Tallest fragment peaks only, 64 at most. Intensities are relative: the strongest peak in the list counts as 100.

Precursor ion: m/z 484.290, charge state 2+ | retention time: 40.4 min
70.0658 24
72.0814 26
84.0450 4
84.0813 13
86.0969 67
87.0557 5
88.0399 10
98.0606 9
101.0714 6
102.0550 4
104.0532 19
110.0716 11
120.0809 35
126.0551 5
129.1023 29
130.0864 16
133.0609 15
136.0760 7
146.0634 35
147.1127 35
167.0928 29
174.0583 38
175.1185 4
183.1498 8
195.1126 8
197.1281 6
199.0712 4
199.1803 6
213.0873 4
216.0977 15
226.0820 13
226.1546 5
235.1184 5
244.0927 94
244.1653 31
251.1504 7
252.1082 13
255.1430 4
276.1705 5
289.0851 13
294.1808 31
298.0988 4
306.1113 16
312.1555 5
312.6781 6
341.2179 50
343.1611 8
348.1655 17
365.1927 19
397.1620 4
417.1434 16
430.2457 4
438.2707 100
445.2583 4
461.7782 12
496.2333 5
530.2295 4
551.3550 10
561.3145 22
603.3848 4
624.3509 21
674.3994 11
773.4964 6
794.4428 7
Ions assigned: 147.1127: y1+; 294.1808: y2+; 603.3848: y5+; 773.4964: y7+; 252.1082: b2+; 365.1927: b3+; 561.3145: b5+; 674.3994: b6+; 129.1023: y1-H2O+; 130.0864: y1-NH3+; 276.1705: y2-H2O+; 167.0928: a1+; 70.0658: imm P; 72.0814: imm V; 84.0813: imm K-NH3; 86.0969: imm L/I; 110.0716: imm H; 120.0809: imm F
Ranked matches: {"[Carbamidomethyl]-HGLPVIFK": "toss-up, 50%", "H[Carbamidomethyl]GLPVIFK": "long shot, 35%"}
Too few site-determining ions to place the modification firmly.

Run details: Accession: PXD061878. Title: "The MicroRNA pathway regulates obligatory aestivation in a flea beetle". Sample species: Psylliodes chrysocephalus. The sample: material: whole body, adult females (pool of 4). Protease: trypsin. Instrument = Q Exactive; fragmentation = HCD.